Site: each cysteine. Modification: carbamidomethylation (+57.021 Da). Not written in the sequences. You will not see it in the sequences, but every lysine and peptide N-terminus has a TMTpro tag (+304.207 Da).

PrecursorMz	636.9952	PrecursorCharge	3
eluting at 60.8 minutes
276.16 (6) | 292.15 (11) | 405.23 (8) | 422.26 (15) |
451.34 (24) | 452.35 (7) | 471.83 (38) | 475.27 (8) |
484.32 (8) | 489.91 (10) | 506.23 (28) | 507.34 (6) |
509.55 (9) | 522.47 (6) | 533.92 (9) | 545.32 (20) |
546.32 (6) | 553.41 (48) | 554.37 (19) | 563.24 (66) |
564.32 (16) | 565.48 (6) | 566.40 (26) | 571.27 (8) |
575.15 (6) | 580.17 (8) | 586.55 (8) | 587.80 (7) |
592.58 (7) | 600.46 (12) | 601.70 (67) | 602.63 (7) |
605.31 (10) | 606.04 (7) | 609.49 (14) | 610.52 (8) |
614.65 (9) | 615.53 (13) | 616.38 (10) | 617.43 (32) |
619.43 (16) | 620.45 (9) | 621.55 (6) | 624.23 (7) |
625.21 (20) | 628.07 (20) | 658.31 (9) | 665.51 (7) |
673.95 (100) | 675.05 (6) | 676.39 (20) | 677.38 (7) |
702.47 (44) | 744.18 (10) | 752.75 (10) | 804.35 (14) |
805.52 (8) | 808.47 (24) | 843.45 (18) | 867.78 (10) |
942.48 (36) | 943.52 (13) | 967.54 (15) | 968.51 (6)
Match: M(+15.99)YEVVYQIGTETR, probability 0.99
Formula: C78[13C]7H134N18[15N]2O27S
Precursor mass error: +0.7 ppm
Source protein: Prenylcysteine oxidase 1 (PCYOX1, Q9UHG3)
Location: 292-304
Taxon: Homo sapiens
Interpreted peaks: {"276.16": "y2", "405.23": "y3", "471.83": "b5²⁺", "475.27": "y8-H2O²⁺", "484.32": "y8²⁺", "506.23": "y4", "507.34": "y4 M+1", "533.92": "y9²⁺", "545.32": "y5-H2O", "553.41": "b6²⁺", "563.24": "y5", "564.32": "y5 M+1", "617.43": "b7²⁺", "658.31": "y6-H2O", "673.95": "b8²⁺", "676.39": "y6", "677.38": "y6 M+1", "702.47": "b9²⁺", "804.35": "y7", "805.52": "y7 M+1", "808.47": "b11-H2O²⁺", "843.45": "b4", "942.48": "b5", "943.52": "b5 M+1", "967.54": "y8", "968.51": "y8 M+1"}

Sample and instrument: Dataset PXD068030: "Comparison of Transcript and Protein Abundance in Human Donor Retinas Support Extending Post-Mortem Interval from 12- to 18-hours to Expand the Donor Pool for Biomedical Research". Sample source (organism): Homo sapiens. The protease here was trypsin. How were the spectra acquired? On Orbitrap Eclipse, using CID. Fragments were measured at unit resolution, so match them within 0.5 m/z.